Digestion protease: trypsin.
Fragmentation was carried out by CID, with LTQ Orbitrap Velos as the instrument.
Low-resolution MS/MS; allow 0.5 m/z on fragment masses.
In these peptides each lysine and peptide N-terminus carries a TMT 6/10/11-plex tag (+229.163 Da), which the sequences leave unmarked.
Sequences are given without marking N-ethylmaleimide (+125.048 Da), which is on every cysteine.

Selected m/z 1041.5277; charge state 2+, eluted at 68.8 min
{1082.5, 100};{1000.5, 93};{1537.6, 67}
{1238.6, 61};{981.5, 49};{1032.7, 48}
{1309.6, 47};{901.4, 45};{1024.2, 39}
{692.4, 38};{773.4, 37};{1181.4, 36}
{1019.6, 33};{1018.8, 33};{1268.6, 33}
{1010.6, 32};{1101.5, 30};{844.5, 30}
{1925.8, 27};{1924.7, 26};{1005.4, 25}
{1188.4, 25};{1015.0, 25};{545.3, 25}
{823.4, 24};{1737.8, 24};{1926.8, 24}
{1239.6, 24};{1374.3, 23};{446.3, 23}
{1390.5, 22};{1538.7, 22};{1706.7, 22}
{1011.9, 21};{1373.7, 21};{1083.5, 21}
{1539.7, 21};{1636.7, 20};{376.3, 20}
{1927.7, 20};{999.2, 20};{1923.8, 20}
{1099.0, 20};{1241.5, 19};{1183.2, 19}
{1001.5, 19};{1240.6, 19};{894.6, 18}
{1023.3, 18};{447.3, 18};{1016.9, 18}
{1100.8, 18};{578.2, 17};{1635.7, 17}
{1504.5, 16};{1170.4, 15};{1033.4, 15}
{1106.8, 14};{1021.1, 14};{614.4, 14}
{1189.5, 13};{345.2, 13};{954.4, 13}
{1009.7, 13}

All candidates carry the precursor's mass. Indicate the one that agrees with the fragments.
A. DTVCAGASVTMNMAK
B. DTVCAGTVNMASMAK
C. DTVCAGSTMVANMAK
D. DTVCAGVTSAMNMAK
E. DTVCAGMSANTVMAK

Answer: D (DTVCAGVTSAMNMAK).

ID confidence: 99%
What each peak is: [(345.2, "b1"), (376.3, "y1"), (446.3, "b2"), (447.3, "y2"), (545.3, "b3"), (578.2, "y3"), (692.4, "y4"), (773.4, "b4"), (823.4, "y5"), (844.5, "b5"), (894.6, "y6"), (901.4, "b6"), (981.5, "y7"), (1000.5, "b7"), (1001.5, "b7+i"), (1032.7, "parent-H2O(2+)"), (1082.5, "y8"), (1101.5, "b8"), (1181.4, "y9"), (1238.6, "y10"), (1239.6, "y10+i"), (1241.5, "b10-H2O"), (1309.6, "y11"), (1390.5, "b11"), (1504.5, "b12"), (1537.6, "y12"), (1538.7, "y12+i"), (1635.7, "b13"), (1636.7, "y13"), (1706.7, "b14"), (1737.8, "y14")]